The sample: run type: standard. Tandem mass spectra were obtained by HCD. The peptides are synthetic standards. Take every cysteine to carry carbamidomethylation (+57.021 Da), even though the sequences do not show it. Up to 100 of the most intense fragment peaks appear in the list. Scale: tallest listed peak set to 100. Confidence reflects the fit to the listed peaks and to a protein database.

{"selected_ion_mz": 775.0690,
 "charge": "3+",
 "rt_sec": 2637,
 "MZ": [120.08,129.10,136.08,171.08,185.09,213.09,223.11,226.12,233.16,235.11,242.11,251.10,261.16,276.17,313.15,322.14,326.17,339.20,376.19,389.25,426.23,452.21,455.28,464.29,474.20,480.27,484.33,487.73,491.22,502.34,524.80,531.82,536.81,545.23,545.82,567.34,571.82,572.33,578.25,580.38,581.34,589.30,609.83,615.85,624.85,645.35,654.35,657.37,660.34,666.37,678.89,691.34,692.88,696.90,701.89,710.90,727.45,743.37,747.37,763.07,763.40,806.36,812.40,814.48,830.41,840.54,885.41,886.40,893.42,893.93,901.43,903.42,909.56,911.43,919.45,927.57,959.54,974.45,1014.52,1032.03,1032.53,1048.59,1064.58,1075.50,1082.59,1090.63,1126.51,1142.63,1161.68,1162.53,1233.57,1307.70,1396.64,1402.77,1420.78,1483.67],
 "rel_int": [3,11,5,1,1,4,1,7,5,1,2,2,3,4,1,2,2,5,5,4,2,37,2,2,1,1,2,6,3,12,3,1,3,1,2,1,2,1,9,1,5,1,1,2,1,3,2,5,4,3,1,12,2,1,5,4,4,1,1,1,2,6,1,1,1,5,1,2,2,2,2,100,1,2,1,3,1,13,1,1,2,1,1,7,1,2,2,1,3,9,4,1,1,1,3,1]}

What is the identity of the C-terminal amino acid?
Arginine, written R.

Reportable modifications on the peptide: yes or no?
Modifications to report: none.

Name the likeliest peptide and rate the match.
LFKIPQISYASTAPDLSDNSR
Assignment confidence: 0.99
Not ruled out: -

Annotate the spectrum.
120.08 is F immonium; 136.08 is Y immonium; 185.09 is internal PD-CO; 213.09 is internal PD; 223.11 is internal SY-CO; 226.12 is internal PQ; 233.16 is a2; 235.11 is internal YA; 251.10 is internal SY; 261.16 is b2; 276.17 is internal FK; 322.14 is internal SYA; 326.17 is internal PDL; 339.20 is internal IPQ; 376.19 is y3; 389.25 is b3; 426.23 is internal PQIS; 452.21 is y8++; 455.28 is b8-H2O++; 464.29 is b8++; 474.20 is y4-NH3; 484.33 is b4-H2O; 487.73 is y9++; 491.22 is y4; 502.34 is b4; 536.81 is b9-H2O++; 545.82 is b9++; 572.33 is b10-H2O++; 578.25 is y5; 581.34 is b10++; 589.30 is internal PQISY; 615.85 is b11-H2O++; 624.85 is b11++; 660.34 is internal PQISYA; 666.37 is b12-H2O++; 691.34 is y6; 701.89 is b13-H2O++; 710.90 is b13++; 727.45 is b6; 806.36 is y7; 840.54 is b7; 885.41 is y8-H2O; 886.40 is y8-NH3; 903.42 is y8; 909.56 is b8-H2O; 911.43 is y17++; 927.57 is b8; 974.45 is y9; 1032.03 is y19++; 1032.53 is y19++ isotope; 1075.50 is y10; 1090.63 is b9; 1161.68 is b10; 1162.53 is y11; 1233.57 is y12; 1396.64 is y13; 1402.77 is b13-H2O; 1420.78 is b13; 1483.67 is y14

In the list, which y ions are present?
y3, y4, y5, y6, y7, y8, y9, y10, y11, y12, y13, y14, y17 and y19.

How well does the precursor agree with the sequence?
The mass error is -0.2 ppm, as the calculated m/z is 775.0691.